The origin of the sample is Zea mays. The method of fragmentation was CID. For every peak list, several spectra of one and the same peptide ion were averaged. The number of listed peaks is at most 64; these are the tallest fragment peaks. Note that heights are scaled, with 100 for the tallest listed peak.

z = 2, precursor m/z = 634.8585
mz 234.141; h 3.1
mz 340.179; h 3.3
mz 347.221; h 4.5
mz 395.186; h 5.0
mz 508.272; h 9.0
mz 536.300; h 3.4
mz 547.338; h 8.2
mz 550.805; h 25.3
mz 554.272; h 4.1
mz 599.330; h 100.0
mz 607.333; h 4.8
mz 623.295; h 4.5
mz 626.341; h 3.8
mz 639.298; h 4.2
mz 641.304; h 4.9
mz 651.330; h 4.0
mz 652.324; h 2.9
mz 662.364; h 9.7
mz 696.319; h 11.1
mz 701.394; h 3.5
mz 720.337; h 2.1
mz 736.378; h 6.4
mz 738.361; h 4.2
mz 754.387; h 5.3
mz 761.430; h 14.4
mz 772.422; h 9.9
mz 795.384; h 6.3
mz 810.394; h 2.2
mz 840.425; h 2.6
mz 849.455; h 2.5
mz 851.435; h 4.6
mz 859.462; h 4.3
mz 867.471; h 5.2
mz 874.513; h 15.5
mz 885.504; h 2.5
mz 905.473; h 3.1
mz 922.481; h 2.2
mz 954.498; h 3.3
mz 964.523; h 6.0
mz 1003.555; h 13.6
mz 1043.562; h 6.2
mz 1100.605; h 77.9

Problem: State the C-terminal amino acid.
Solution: K, lysine.

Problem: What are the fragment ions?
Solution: 599.330 (y11(2+)); 1100.605 (y10); 550.805 (y10(2+)); 874.513 (y8); 761.430 (y7); 1003.555 (y9); 662.364 (y6); 508.272 (b5); 547.338 (y5); 395.186 (b4); 641.304 (PELVDS internal); 607.333 (b6); 347.221 (y3); 554.272 (PELVD internal); 651.330 (PPELVD internal); 626.341 (parent-NH3(2+)); 536.300 (PPELV internal); 340.179 (PEL internal); 234.141 (y2); 652.324 (PPELVD internal iso1); 922.481 (b9)

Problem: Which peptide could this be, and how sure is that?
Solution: APPELVDSILSK - high, 99%

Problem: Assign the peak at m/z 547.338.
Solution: m/z 547.338 is due to y5, that is, the last 5 residues (SILSK), charge 1+.

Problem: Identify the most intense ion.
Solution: m/z 599.330 is identified as y11(2+), representing the last 11 residues (PPELVDSILSK), charge 2+.

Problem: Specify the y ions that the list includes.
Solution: y2, y3, y5, y6, y7, y8, y9, y10 and y11.